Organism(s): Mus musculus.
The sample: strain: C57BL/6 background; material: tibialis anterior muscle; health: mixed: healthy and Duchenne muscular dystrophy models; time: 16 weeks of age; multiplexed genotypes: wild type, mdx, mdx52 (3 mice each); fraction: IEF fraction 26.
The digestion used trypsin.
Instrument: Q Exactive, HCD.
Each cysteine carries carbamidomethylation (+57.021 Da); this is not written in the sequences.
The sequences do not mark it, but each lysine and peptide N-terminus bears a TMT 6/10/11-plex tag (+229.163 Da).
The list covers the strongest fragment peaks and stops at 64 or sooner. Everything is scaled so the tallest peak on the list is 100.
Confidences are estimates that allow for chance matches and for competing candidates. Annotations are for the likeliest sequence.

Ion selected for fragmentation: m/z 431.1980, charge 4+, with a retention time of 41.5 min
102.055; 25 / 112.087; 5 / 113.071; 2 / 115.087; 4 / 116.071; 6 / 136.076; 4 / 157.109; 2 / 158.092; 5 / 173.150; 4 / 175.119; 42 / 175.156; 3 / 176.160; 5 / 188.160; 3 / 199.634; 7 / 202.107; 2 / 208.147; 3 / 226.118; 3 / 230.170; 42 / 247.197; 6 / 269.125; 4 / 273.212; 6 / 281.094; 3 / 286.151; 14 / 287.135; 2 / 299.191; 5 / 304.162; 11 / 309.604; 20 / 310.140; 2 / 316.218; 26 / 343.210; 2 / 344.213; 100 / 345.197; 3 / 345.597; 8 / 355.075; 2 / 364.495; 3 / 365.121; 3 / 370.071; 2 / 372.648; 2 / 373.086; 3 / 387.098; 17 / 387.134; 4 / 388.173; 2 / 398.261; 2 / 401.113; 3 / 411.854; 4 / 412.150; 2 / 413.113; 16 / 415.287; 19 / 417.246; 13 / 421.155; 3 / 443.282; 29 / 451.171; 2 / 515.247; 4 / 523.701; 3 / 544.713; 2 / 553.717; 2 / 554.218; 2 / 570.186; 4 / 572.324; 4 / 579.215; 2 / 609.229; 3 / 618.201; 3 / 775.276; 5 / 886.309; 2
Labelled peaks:
344.21 b1
175.12 y1
230.17 tag ion
443.28 b2
316.22 a1
102.06 Imm-E
415.29 a2
286.15 y2-H2O
417.25 y3
304.16 y2
158.09 y1-NH3
112.09 Imm-R-NH3
572.32 b3
136.08 Imm-Y
451.17 y7-NH3++
287.14 y2-NH3
157.11 y1-H2O
Best match: NVETMNYADIER with a calcium ion in place of two protons (+37.947 Da) (unlocalised)
Posterior probability: 0.90
From protein: Dihydrolipoyllysine-residue succinyltransferase component of 2-oxoglutarate dehydrogenase complex, mitochondrial (Dlst, Q9D2G2); Residues: 335-346; Organism: Mus musculus